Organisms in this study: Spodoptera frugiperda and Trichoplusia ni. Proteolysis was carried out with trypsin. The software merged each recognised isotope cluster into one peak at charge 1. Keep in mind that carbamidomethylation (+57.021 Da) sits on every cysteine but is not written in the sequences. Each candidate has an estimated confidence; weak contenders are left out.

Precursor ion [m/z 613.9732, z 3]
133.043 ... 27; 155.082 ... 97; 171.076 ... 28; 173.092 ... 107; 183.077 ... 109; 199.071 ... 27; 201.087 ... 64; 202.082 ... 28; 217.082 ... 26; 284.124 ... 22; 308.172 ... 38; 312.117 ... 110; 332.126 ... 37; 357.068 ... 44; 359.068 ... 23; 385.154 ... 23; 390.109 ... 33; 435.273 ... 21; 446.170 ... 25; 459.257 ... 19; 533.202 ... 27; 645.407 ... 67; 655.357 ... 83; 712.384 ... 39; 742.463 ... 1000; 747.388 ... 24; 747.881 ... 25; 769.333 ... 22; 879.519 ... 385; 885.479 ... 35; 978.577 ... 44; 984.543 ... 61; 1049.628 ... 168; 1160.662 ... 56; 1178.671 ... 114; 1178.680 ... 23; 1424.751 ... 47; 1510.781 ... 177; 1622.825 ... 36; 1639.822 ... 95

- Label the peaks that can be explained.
  173.092 (a2), 183.077 (b2-H2O), 199.071 (internal-ES-H2O), 201.087 (b2), 202.082 (internal-SN), 217.082 (internal-ES), 308.172 (internal-AVH), 312.117 (b3-H2O), 332.126 (internal-MEA), 435.273 (y3), 446.170 (internal-NMEA), 645.407 (y5), 655.357 (y11^2+), 712.384 (y12^2+), 742.463 (y6), 747.388 (y13-NH3^2+), 879.519 (y7), 978.577 (y8), 1049.628 (y9), 1160.662 (y10-H2O), 1178.671 (y10), 1510.781 (y13), 1639.822 (y14)

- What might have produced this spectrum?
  {"EAESNMEAVHPPIFLR": "99%"}